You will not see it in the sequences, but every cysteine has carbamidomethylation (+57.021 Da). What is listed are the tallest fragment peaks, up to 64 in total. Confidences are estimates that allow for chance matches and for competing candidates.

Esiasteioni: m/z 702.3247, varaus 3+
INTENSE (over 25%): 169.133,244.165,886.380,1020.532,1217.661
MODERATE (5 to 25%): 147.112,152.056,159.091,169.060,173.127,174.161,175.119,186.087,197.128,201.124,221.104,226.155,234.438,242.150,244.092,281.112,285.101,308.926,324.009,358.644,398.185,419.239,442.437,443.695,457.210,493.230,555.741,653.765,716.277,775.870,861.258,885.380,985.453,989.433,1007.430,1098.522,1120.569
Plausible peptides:
* M[+15.9949]HLMDYSLLVGIHDCER (0.90)
Mods: oxidation on M1; Chemical formula: C89H141N25O28S3; Calculated mass: 2103.9540 Da; Precursor error: -0.8 ppm; Organism: Caenorhabditis elegans; Neutral mass: 2103.952 Da
Peak assignments: y7 886.380 | b2-64 221.104 | y5 716.277 | b2 285.101 | b8 1007.430 | y8 985.453 | y1 175.119 | y4-18(2+) 281.112 | y7(2+) 443.695 | y5(2+) 358.644 | b8-18 989.433 | y9 1098.522 | y8(2+) 493.230 | b3 398.185

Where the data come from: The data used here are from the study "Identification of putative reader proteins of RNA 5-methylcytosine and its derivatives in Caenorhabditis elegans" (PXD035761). Organism(s): Caenorhabditis elegans. Recorded for this sample: material: whole worm lysate, RNA bait pulldown; time: gravid adult; medium: NGM plates with E. coli HB101. The digesting enzyme was trypsin. Instrument for these spectra: Q Exactive. These are deconvoluted peaks, so an ion of higher charge, the precursor included, can appear at its 1+ m/z.